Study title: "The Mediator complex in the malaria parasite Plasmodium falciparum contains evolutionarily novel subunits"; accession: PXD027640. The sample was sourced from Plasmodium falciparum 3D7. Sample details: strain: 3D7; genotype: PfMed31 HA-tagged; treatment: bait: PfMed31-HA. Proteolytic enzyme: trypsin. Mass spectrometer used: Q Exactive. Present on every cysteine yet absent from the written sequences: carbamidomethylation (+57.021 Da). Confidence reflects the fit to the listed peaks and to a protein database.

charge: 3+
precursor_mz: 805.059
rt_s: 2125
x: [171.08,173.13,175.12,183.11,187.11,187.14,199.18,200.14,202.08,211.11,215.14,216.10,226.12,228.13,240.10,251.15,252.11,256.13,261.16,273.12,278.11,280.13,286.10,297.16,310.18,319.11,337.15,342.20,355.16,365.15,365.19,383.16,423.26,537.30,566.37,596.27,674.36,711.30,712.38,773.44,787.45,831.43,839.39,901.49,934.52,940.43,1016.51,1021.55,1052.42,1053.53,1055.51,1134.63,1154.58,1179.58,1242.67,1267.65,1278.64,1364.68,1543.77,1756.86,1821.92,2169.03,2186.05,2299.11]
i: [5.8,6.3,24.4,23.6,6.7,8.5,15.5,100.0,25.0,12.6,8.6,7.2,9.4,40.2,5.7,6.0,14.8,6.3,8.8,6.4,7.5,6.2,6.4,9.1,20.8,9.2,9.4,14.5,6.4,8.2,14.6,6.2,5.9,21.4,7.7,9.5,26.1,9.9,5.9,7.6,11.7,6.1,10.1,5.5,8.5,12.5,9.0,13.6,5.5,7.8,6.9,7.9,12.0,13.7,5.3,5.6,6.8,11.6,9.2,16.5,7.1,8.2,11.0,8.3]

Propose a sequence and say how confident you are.
  NLSNYSQNKDDLSFLHNIYK	90%

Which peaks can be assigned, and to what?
[(200.14, "a2"), (202.08, "int. SN"), (211.11, "b2-NH3"), (216.10, "int. SQ"), (228.13, "b2"), (251.15, "int. LH"), (252.11, "int. HN"), (278.11, "int. NY"), (297.16, "b3-H2O"), (310.18, "y2"), (365.15, "int. SNY"), (365.19, "int. LHN"), (423.26, "y3"), (537.30, "y4"), (674.36, "y5"), (787.45, "y6"), (934.52, "y7"), (1021.55, "y8"), (1134.63, "y9"), (1364.68, "y11"), (1821.92, "y15"), (2169.03, "y18-NH3"), (2186.05, "y18")]

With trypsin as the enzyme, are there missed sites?
1, located after K9.

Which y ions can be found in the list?
y2, y3, y4, y5, y6, y7, y8, y9, y11, y15 and y18.

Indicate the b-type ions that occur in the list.
b2.

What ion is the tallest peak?
The ion a2 gives the peak at m/z 200.14; it corresponds to the first 2 residues (NL), charge 1+, minus CO.